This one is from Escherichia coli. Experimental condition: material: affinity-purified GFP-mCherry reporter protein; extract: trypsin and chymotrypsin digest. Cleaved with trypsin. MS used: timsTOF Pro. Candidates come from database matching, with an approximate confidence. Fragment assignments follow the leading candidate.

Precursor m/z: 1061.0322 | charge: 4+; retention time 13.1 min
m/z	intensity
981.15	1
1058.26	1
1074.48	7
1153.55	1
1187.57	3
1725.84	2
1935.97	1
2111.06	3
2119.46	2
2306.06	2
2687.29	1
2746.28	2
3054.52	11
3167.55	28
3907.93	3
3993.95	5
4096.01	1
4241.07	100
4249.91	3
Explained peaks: no ion series assigned
Suggested sequence: not identified
Neutral mass: 4240.100 Da